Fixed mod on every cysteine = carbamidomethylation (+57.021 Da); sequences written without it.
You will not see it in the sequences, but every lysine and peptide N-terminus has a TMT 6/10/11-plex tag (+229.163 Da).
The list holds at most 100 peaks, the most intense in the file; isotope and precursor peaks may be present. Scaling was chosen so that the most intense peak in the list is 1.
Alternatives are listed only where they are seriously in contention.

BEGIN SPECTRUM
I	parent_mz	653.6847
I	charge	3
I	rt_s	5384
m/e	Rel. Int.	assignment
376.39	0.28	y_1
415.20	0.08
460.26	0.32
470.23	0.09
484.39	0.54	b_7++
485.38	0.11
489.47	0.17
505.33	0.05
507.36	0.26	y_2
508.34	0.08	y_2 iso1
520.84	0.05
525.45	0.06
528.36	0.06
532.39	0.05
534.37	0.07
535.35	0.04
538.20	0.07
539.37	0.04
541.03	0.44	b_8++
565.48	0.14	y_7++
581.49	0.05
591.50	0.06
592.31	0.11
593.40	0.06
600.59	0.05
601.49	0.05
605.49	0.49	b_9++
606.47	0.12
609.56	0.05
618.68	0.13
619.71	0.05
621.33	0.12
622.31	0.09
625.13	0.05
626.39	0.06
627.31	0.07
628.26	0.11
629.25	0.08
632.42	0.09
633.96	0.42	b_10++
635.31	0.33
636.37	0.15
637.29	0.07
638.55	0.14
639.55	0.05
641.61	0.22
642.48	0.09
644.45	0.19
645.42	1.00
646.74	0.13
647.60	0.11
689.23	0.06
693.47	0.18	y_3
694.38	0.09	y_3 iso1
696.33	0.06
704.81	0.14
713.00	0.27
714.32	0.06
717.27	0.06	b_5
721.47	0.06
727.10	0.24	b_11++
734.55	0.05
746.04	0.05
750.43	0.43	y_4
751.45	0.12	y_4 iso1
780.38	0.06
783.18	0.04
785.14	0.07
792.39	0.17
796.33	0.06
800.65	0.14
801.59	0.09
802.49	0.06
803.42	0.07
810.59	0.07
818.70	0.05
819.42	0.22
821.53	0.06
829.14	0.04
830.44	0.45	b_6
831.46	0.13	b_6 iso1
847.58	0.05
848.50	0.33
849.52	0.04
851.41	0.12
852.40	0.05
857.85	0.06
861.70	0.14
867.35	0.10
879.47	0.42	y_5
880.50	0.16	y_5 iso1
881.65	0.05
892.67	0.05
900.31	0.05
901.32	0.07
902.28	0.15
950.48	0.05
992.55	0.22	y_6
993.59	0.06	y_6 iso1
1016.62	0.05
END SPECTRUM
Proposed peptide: EPSSSLHLEGWMK, probability 99%
Elemental formula: C82[13C]8H141N19[15N]2O25S | Monoisotopic mass: 1958.0337 Da | Mass error: -0.7 ppm | Share of listed intensity explained: 38% | Cleavages seen: 8 of 12 | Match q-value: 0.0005 | Taxon: Homo sapiens | Residues whose order the peaks leave open: E1-S5

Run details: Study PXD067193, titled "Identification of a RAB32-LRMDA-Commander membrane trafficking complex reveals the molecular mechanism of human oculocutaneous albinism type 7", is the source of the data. Source organism: Homo sapiens. Recorded for this sample: material: GFP-trap pulldown from cultured cells; treatment: GFP-trap pull-down; method: TMT 10plex, high-pH fractionated, SPS-MS3, Proteome Discoverer result file. The peptides result from digestion with trypsin. Dissociation method: CID. Fragment masses are of low resolution, good to about 0.5 m/z.